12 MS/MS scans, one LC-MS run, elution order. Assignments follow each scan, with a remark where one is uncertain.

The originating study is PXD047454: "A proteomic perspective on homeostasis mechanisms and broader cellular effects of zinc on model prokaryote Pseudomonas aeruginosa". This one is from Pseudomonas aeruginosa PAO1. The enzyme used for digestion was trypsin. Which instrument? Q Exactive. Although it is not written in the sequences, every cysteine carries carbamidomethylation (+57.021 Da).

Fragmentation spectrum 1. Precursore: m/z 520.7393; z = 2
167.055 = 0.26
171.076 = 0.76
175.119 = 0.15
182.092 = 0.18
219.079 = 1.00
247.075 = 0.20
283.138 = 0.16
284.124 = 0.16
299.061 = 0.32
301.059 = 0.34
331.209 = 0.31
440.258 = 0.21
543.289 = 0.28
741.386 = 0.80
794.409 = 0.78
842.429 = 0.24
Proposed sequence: no confident match
Measured neutral mass: 1039.464 Da

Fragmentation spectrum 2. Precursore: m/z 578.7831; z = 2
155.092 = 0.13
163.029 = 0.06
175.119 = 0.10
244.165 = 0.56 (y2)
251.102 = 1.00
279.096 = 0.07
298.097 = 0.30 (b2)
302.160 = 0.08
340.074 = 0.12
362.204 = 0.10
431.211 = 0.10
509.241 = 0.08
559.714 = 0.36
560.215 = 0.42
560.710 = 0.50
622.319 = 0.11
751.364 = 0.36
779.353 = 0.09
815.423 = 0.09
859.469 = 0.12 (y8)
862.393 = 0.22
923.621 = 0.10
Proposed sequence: HCLCIASAPK
Estimated confidence: 0.55
Also possible: none found
Measured neutral mass: 1155.552 Da

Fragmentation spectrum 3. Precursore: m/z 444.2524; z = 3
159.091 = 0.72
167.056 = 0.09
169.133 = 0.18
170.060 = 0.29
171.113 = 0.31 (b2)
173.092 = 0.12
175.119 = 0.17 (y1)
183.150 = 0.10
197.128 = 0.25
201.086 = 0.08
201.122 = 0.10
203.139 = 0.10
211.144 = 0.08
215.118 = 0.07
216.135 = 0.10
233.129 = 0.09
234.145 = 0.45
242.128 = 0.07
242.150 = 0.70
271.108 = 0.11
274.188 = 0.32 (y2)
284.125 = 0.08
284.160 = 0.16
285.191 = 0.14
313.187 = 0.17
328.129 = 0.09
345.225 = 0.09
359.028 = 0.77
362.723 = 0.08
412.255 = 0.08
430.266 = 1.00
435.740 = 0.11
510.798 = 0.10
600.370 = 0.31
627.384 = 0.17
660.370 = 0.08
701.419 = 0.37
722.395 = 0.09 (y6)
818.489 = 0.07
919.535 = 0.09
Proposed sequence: VADPIIVHPDVR
Estimated confidence: 0.35
Also possible: none found
Measured neutral mass: 1329.735 Da

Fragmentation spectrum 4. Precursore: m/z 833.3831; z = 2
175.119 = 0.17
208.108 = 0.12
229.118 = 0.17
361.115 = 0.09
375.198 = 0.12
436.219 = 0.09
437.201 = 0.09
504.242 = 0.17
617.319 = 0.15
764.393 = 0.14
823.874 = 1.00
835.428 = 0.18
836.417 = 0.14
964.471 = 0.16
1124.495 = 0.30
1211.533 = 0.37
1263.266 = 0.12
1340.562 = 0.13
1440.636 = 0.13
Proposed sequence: unassigned
Measured neutral mass: 1664.752 Da
Several fragments fit a peptide of similar m/z: QPVESCEAFLEAER (2+), giving y1 175.119, y3 375.198, y4 504.242, y6 764.393, y7 835.428, y8 964.471, y10 1211.533

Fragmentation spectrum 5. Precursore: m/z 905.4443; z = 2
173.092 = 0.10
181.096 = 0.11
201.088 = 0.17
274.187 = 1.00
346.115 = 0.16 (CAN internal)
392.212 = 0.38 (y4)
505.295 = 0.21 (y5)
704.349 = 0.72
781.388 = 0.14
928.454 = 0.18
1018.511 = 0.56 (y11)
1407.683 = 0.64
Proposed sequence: GIYCANLGGGQVDITSGK
Estimated confidence: 0.60
Also possible: none found
Measured neutral mass: 1808.874 Da

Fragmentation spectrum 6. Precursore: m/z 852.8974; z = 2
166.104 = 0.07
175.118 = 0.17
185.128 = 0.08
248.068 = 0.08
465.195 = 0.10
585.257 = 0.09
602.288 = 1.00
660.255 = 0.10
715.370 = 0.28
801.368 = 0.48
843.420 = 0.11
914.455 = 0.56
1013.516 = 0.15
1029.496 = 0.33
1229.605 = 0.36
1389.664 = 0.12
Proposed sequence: unknown
Measured neutral mass: 1703.780 Da

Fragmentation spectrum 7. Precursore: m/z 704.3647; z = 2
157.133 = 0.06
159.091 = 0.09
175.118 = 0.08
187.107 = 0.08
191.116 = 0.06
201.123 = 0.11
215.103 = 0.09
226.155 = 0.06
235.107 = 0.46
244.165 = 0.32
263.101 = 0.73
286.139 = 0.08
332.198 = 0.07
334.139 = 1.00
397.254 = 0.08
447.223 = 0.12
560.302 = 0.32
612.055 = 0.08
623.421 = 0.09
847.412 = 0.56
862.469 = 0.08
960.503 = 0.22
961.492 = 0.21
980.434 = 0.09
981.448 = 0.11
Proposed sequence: none found
Measured neutral mass: 1406.715 Da

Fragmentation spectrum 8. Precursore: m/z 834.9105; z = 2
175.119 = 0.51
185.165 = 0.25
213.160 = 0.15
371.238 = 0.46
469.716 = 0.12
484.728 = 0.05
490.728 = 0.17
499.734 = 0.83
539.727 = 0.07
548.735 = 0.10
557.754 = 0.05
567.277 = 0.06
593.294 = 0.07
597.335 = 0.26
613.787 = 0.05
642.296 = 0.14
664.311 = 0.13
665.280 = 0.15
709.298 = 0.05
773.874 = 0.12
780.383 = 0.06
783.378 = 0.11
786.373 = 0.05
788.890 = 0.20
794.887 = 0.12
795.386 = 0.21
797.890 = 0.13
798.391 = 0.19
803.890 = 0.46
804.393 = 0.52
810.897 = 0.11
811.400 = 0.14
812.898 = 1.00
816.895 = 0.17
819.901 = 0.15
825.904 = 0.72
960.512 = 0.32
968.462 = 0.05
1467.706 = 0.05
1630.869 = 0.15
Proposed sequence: none found
Measured neutral mass: 1667.806 Da

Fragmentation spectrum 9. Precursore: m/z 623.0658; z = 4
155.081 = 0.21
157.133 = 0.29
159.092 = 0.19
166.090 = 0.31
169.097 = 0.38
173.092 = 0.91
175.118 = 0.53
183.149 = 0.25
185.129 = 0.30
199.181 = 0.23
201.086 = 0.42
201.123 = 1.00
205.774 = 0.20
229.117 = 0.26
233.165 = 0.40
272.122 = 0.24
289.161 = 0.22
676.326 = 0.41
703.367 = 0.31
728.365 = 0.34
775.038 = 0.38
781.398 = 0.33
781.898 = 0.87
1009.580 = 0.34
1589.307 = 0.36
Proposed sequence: unknown
Measured neutral mass: 2488.234 Da

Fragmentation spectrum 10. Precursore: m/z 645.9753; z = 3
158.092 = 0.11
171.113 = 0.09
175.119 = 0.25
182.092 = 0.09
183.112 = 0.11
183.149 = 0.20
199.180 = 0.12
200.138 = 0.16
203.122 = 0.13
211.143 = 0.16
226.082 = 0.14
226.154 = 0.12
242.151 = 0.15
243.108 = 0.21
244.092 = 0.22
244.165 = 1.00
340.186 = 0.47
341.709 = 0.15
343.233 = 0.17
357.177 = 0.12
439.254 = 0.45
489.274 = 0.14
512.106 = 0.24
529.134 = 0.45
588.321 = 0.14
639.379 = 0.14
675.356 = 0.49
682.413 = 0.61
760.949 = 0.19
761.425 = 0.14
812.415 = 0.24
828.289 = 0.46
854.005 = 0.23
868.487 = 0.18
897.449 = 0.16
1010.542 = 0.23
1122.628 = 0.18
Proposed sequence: none found
Measured neutral mass: 1934.904 Da

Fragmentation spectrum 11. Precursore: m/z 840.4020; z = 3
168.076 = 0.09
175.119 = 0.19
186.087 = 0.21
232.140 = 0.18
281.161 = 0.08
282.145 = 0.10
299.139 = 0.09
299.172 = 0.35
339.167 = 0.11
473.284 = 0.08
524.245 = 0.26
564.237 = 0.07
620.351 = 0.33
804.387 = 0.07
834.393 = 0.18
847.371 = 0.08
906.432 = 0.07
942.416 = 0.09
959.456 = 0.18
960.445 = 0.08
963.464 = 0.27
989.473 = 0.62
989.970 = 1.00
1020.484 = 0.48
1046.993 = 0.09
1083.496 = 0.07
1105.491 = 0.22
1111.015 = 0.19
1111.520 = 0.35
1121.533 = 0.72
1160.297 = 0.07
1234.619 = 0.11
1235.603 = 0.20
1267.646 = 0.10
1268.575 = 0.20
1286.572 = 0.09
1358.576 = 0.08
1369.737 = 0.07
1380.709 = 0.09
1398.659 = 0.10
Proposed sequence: unknown
Measured neutral mass: 2518.184 Da

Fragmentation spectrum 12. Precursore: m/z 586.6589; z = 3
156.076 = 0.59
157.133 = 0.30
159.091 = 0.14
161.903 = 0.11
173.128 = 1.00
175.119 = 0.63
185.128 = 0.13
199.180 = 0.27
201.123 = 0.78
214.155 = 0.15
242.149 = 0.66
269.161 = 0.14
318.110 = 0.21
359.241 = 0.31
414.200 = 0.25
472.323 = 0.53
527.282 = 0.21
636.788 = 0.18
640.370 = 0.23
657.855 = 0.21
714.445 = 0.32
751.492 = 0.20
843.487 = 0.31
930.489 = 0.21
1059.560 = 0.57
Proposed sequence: unknown
Measured neutral mass: 1756.955 Da